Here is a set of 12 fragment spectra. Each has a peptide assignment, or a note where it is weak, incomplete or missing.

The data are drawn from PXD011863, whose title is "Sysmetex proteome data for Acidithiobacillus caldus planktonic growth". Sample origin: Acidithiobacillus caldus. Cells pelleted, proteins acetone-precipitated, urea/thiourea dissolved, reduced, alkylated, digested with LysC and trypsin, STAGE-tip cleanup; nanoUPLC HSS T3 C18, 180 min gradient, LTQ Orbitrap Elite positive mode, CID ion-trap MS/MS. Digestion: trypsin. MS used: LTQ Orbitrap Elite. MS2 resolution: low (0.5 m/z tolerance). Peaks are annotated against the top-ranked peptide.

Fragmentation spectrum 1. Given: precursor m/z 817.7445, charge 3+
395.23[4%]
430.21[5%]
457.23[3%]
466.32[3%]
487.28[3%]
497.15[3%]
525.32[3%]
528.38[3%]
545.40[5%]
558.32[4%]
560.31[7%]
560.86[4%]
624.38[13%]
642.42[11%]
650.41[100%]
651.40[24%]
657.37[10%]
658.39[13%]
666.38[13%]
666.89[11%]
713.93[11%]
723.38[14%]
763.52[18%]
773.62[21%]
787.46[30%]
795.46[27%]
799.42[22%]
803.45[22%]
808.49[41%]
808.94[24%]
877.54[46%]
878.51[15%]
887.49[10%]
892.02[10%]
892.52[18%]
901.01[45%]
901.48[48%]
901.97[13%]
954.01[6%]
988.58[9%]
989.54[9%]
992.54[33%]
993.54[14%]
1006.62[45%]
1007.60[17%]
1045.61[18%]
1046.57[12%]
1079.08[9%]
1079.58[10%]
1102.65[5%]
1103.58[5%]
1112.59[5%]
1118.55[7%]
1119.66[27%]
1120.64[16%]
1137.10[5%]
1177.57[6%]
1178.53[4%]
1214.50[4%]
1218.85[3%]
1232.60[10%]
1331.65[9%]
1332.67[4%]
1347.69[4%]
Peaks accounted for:
y6	650.41
y8	877.54
y9	1006.62
b16^2	901.01
b7 or b14^2	787.46
y10	1119.66
y6 13C	651.40
y7	763.52
y9 13C	1007.60
y10 13C	1120.64
y8 13C	878.51
b12^2	666.38
b6	658.39
b13-18^2	713.93
b16-18^2	892.02
b11	1232.60
b12-18^2	657.37
y9-18	988.58
b12	1331.65
b20^2	1079.08
y10^2	560.31
b10	1103.58
y10-17	1102.65
b5	545.40
b11-18	1214.50
y3	395.23
y12	1347.69
b12 13C	1332.67
b5-17	528.38
y11	1218.85
y4	466.32
Peptide call: AKEDTLEMQGEVIENLPSATFK via the M+1 peak, 99%
Molecular formula: C106H172N26O38S

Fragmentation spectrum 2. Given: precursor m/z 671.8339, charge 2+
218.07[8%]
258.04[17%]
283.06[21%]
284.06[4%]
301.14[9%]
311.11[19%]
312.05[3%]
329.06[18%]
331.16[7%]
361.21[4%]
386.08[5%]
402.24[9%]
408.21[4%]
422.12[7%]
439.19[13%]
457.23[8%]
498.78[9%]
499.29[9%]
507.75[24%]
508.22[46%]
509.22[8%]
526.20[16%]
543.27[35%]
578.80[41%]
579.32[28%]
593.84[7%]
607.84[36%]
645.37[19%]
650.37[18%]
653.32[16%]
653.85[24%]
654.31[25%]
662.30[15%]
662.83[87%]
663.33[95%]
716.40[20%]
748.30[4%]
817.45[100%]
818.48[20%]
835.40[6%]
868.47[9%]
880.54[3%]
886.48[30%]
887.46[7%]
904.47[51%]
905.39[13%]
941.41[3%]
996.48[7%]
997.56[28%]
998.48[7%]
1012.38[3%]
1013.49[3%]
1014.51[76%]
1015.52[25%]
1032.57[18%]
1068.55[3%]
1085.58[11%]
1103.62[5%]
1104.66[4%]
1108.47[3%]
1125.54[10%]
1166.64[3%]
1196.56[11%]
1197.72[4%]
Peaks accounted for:
y8	817.45
precursor-18^2	662.83
y10	1014.51
y12^2	578.80
y11^2	543.27
y9	886.48
y10-17	997.56
y10 13C	1015.52
y10^2	507.75
y8 13C	818.48
y7	716.40
b4-18	311.11
y6	645.37
b4	329.06
b3	258.04
b6	526.20
b5-18	439.19
b13	1196.56
y11	1085.58
b12	1125.54
y4	402.24
y10-18^2	498.78
y9-18	868.47
a4	301.14
y2	218.07
b5	457.23
y10-18	996.48
y3	331.16
y10-17 13C	998.48
y9 13C	887.46
b13 13C	1197.72
b10	941.41
b12-17	1108.47
b11	1012.38
y11-17	1068.55
Peptide call: ADAAQS[-18.0106]TANEALAK, 75%

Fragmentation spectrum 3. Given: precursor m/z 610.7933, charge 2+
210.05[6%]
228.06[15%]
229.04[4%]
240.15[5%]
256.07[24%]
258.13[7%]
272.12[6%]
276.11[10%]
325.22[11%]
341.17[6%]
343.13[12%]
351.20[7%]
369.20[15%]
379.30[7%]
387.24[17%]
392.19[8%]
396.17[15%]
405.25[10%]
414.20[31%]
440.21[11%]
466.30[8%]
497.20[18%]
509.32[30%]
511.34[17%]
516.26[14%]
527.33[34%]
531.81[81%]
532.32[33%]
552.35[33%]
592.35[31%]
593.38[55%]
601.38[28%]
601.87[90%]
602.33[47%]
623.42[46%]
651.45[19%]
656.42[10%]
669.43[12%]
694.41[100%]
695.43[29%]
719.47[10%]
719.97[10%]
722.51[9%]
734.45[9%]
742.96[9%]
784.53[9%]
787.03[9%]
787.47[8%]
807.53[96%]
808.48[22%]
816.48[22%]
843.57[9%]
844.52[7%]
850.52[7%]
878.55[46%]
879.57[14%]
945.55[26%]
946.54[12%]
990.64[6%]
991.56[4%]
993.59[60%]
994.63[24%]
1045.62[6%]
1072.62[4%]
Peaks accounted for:
y6	694.41
y7	807.53
precursor-18^2	601.87
y10^2	531.81
y9	993.59
y5	623.42
y8	878.55
b6	527.33
y4	552.35
b5	414.20
b6-18	509.32
y6 13C	695.43
b10	945.55
y9 13C	994.63
y7 13C	808.48
b9	816.48
b8-18	651.45
y3-18	387.24
b3	228.06
b5-18	396.17
y8 13C	879.57
b8	669.43
b4	343.13
b10 13C	946.54
b4-18	325.22
y3	405.25
y2	276.11
y2-18	258.13
b3-18	210.05
y10-17	1045.62
Peptide call: TGS[-18.0106]DALAAFEEK, 75%; T[-18.0106]GSDALAAFEEK, 10%

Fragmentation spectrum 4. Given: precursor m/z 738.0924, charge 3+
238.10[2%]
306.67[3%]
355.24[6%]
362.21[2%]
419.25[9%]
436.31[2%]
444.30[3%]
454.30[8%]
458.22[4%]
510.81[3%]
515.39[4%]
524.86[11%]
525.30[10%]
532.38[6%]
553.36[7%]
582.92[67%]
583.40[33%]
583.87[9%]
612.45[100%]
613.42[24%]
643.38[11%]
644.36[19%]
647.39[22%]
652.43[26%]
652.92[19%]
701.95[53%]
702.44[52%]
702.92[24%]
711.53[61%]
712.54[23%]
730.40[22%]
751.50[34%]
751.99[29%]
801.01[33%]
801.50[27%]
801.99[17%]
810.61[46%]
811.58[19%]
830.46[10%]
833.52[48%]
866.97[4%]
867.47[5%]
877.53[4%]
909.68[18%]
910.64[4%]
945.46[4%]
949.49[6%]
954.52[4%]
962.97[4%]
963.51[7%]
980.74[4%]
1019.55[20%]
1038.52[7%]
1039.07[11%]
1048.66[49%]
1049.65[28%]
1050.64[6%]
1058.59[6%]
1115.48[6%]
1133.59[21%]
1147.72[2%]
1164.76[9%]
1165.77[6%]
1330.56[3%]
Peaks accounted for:
y6	612.45
y12^2	582.92
y7	711.53
b13^2	701.95
b9	1048.66
y8	810.61
b14^2	751.50
b15^2	801.01
b9 13C	1049.65
b12^2	652.43
y6 13C	613.42
y7 13C	712.54
b19^3	647.39
b20^2	1019.55
y8 13C	811.58
y9	909.68
b9^2	524.86
b12-18^2 or y19^3	643.38
y12	1164.76
b8	949.49
y12 13C	1165.77
y17^2	867.47
y10	980.74
y5	515.39
y9 13C	910.64
y6^2	306.67
y4	444.30
y12-17	1147.72
Peptide call: [+43.0058]-KLGHMPELVPSAVVVPAGIVR, 55%; K[+43.0058]LGHMPELVPSAVVVPAGIVR, 10%

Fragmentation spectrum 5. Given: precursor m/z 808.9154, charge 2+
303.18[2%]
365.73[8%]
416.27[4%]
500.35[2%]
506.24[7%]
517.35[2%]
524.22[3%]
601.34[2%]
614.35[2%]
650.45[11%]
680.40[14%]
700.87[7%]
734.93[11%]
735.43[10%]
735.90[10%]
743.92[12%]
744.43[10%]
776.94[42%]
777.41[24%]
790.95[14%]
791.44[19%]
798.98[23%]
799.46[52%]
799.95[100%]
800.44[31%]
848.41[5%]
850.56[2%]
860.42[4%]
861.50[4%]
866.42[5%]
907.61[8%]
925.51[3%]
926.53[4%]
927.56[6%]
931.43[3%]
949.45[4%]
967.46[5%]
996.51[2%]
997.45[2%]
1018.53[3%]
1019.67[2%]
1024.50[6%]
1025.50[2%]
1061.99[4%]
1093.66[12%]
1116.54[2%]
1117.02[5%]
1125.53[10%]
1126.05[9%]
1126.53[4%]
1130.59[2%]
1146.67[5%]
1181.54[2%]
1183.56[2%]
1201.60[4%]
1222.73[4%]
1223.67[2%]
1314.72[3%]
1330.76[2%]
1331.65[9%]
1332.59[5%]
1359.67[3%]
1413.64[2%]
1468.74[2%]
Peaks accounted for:
precursor-18^2	799.95
y12^2	680.40
y10	1093.66
y6	650.45
y13-18^2	735.43
y13^2	744.43
y9	907.61
b4-18	506.24
b7	866.42
b8	967.46
b7-18	848.41
y4	416.27
y11	1222.73
b10	1201.60
b8-18	949.45
b11	1314.72
b4	524.22
y12	1359.67
y8	850.56
b12	1413.64
b10-18	1183.56
y11 13C	1223.67
y3	303.18
Peptide call: Q[+0.9840]QHEWGVTPHLVGK, 90%; QQ[+0.9840]HEWGVTPHLVGK, 5%
Molecular formula: C73H109N21O21

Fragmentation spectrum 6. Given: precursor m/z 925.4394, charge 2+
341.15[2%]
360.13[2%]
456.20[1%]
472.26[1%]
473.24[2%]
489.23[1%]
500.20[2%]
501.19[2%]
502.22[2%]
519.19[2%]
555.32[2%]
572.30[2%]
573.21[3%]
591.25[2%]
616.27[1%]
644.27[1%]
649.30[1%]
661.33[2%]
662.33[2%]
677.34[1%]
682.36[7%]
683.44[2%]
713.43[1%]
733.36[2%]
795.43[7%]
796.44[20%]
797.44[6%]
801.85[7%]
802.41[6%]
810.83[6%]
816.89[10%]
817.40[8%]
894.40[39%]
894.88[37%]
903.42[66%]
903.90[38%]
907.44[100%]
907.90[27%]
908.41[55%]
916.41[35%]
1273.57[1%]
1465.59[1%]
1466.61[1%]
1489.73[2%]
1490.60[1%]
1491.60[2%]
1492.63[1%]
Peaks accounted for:
precursor-18^2	916.41
y14^2	816.89
b7	817.40
y10-18^2	573.21
b13	1489.73
b13 13C	1490.60
Peptide call: SEGQRQMQINTSEGQR via the M+1 peak, 90%
Molecular formula: C71H121N27O29S

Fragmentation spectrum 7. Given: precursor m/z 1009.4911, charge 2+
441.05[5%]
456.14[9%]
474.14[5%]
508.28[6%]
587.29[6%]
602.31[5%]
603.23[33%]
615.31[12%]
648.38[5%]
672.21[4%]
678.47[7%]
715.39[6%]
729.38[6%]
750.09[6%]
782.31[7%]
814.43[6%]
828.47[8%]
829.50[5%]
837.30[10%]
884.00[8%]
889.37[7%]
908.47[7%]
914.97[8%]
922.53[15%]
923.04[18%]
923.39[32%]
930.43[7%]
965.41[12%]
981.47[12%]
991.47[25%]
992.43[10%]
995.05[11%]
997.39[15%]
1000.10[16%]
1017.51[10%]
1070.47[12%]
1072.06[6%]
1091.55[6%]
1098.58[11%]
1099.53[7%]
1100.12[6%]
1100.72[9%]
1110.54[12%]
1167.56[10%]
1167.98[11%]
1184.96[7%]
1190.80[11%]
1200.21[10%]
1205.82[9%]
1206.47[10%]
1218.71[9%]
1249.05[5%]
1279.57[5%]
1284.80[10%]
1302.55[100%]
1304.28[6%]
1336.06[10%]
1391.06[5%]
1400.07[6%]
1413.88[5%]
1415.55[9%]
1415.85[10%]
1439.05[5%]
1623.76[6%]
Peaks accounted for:
y11	1302.55
b5	603.23
y16^2	923.39
y12	1415.85
y8-17	1017.51
b4-18	456.14
b11	1218.71
y6-18	782.31
y4	508.28
b14	1623.76
b4	474.14
Peptide call: [+43.0058]-ESTLELPGNFSYELTFK, 90%
Molecular formula: C92H136N20O31

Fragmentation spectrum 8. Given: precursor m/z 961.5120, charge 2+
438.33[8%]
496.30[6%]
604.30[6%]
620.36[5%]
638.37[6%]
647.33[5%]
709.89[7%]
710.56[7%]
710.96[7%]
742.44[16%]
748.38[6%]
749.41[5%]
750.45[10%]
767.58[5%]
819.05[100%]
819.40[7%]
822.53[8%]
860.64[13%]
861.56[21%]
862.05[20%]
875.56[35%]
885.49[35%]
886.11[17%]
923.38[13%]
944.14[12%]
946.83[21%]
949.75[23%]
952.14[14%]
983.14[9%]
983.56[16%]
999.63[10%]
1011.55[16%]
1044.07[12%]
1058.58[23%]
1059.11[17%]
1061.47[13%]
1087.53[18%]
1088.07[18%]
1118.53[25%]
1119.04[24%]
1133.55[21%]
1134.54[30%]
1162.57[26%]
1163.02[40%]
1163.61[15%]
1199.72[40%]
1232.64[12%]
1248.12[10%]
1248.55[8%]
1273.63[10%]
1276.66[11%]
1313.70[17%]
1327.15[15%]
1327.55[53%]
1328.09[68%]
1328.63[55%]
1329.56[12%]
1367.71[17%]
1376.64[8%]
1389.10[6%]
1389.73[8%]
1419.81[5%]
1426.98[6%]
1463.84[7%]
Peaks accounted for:
y17^2	819.05
y13	1199.72
y18^2	875.56
b11-18	1162.57
y14	1313.70
y8	742.44
a14	1463.84
b4	496.30
y15	1426.98
Peptide call: [+43.0058]-EIPLLNPSAAMPTLGAAGR, 40%

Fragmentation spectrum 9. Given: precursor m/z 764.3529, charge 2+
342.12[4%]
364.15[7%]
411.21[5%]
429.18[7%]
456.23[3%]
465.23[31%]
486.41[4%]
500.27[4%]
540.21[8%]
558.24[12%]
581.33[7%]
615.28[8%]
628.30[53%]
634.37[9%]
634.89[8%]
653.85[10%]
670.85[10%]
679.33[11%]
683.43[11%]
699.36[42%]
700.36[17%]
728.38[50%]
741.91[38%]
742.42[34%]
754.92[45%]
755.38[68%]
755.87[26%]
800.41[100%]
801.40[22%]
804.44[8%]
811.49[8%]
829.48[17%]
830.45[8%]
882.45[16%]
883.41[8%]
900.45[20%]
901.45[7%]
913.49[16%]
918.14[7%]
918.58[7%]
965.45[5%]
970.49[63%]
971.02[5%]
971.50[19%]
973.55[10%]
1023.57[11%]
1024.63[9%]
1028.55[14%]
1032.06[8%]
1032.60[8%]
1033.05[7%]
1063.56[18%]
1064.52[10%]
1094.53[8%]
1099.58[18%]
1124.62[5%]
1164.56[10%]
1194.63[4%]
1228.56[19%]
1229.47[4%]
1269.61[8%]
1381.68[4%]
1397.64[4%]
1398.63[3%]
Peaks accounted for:
y7	800.41
precursor-18^2	755.38
y9	970.49
y5	628.30
b7	728.38
y6	699.36
y4	465.23
y7 13C	801.40
b9	900.45
y11	1228.56
b10	1063.56
y10	1099.58
y6 13C	700.36
b8	829.48
b9-18	882.45
y8	913.49
b5	558.24
y12^2	679.33
b10 13C	1064.52
b11	1164.56
b5-18	540.21
b9-18 13C	883.41
b8-18	811.49
b6	615.28
b8 13C	830.45
b4	429.18
b9 13C	901.45
y3	364.15
b4-18	411.21
y11 13C	1229.47
b13	1381.68
Peptide call: GLEEEGITAYTNCK, 99%
Molecular formula: C64H102N16O25S

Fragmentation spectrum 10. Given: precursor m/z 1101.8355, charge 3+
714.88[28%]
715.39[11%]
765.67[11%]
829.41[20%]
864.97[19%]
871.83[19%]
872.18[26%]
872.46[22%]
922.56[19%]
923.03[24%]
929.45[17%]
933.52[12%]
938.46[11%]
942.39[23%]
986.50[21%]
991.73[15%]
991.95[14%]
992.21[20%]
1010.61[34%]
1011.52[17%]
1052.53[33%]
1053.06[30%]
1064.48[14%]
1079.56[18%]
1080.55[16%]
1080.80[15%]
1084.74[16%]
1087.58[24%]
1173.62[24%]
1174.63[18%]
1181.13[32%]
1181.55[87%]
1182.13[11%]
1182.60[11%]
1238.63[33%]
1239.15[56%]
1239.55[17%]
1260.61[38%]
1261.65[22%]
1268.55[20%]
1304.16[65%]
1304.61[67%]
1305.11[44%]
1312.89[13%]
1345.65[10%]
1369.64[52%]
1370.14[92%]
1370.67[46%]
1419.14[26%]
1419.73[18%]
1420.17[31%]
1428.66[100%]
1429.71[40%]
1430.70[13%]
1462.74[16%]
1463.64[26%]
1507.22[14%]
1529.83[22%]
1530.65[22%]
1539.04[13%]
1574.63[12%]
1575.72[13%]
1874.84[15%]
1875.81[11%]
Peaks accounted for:
y13	1428.66
y24^2	1304.16
y25^2	1369.64
y13 13C	1429.71
y11	1260.61
y9	1010.61
y19^2	1052.53
y23^2	1238.63
y22^2	1181.13
y13^2	714.88
y26^2	1419.14
y10	1173.62
b9	942.39
y14	1529.83
y14 13C	1530.65
y11 13C	1261.65
b19^2	986.50
y15^2	829.41
y17^2	922.56
y16^2	864.97
y10 13C	1174.63
y9 13C	1011.52
y27^2	1462.74
b18	1874.84
b15 13C	1575.72
b15	1574.63
b18 13C	1875.81
Peptide call: SGFSSVMMDGSLMEDAKTPASYDYNVTVTAK via the M+1 peak, 99%
Molecular formula: C141H220N34O51S3

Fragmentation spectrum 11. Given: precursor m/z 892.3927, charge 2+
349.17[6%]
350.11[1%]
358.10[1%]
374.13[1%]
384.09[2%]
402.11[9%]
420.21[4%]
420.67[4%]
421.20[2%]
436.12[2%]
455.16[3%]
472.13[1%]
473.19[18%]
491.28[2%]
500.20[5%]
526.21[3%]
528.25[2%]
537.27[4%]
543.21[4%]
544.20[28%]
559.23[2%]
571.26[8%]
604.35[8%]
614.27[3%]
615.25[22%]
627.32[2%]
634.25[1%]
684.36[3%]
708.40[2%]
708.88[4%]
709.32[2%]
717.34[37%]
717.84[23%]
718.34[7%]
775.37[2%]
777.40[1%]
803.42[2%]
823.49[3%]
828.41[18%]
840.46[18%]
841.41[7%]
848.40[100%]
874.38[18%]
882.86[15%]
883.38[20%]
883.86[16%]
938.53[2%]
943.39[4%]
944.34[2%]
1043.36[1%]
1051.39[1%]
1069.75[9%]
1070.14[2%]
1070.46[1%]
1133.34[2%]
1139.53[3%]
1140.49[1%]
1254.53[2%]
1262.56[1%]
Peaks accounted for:
y12^2	717.34
precursor-18^2	883.38
y7	840.46
y7 13C	841.41
y5	537.27
y12-18^2	708.88
y7^2	420.67
y10-18	1139.53
y7-17	823.49
y13^2	775.37
Peptide call: FSDYNSN[+0.9840]DFRTGGFR, 55%; FSDYNSNDFRTGGFR via the M+1 peak, 30%

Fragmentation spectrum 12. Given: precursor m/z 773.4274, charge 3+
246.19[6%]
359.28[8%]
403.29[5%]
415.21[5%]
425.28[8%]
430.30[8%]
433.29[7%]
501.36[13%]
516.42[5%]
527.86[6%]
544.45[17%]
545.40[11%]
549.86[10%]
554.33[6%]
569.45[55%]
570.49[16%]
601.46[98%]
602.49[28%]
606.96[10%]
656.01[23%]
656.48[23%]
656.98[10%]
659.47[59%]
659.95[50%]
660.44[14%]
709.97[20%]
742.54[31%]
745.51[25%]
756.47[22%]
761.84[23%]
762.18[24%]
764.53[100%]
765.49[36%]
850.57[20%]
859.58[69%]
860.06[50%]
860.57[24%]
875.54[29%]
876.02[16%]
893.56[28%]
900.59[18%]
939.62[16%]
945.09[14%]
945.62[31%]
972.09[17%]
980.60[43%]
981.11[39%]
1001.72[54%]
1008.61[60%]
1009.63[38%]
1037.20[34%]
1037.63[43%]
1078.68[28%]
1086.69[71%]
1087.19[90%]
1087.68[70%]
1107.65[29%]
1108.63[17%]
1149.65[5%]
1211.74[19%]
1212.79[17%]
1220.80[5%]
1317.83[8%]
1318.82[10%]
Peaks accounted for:
y7	764.53
y6	601.46
b20^2	1086.69
b15^2	859.58
y9	1008.61
y12^2	659.47
b5	569.45
b9	1001.72
b18^2	980.60
y9 13C	1009.63
y7 13C	765.49
b19^2	1037.20
y10	1107.65
y16^2 or y8-18	875.54
y8	893.56
y6 13C	602.49
b12^2	656.01
y13^2	709.97
b15-18^2	850.57
b11	1211.74
b8	900.59
y5	544.45
b11 13C	1212.79
y10 13C	1108.63
b5 13C	570.49
b17^2	945.09
b9^2	501.36
b10^2	549.86
y3	359.28
y4	430.30
y12	1317.83
y10^2	554.33
y2	246.19
y11	1220.80
Peptide call: KLVDLPSFTPIVDQ[+0.9840]YGNAIVK, 90%
Molecular formula: C108H172N24O32